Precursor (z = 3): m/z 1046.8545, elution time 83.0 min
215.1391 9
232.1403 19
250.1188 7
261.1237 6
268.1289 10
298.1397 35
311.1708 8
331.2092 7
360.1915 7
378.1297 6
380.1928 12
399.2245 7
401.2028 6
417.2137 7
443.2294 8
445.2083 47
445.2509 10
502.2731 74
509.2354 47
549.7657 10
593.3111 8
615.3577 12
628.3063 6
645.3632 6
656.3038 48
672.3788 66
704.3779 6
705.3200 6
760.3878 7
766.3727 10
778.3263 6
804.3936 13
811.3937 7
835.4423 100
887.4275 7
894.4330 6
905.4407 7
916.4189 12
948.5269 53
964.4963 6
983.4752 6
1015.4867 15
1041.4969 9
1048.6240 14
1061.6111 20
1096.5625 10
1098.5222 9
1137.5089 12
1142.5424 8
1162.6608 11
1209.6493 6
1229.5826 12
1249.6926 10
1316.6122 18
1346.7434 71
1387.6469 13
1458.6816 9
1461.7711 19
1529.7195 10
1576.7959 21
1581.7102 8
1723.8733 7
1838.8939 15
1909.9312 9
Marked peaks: 232.1403 [y2], 331.2092 [y3], 445.2509 [y4], 502.2731 [y5], 615.3577 [y6], 672.3788 [y7], 835.4423 [y8], 948.5269 [y9], 1061.6111 [y10], 1162.6608 [y11], 1249.6926 [y12], 1346.7434 [y13], 1461.7711 [y14], 1576.7959 [y15], 1723.8733 [y16], 1838.8939 [y17], 1909.9312 [y18], 380.1928 [b4], 509.2354 [b5], 656.3038 [b6], 916.4189 [b8], 1015.4867 [b9], 1098.5222 [b10-H2O], 628.3063 [a6], 215.1391 [internal-TL], 261.1237 [internal-PY], 298.1397 [internal-PAE], 360.1915 [internal-PYV], 378.1297 [internal-DFD], 399.2245 [internal-PSTL], 401.2028 [internal-TLAD], 445.2083 [internal-PAEF], 645.3632 [internal-PYVTLA], 705.3200 [internal-PAEFPY]
Peptide candidates:
* [Delta:H(2)C(2)]-NAPAEFPYVTLADFDDPSTLIYGIGNVGR (probable)
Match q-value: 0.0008
From protein: Hydrogenase maturation protease (hoxW, Q79IP0)
Taxon: Cupriavidus necator
Residues the ladder does not order: N1-A4, P7-Y8, T10-L11, G28-R29

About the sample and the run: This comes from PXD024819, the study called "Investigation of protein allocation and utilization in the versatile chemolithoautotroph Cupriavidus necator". In terms of species, the sample is from Cupriavidus necator H16. Conditions of this sample: strain: H16 (DSM 428); genome: GCA_000009285.2; material: whole cells; setting: chemostat steady state; medium: minimal medium, ammonium limitation (fructose carbon source); dilution rate: 0.25 per hour. The sample was digested using trypsin. The fragmentation method was HCD, and the measurements were made on Q Exactive HF.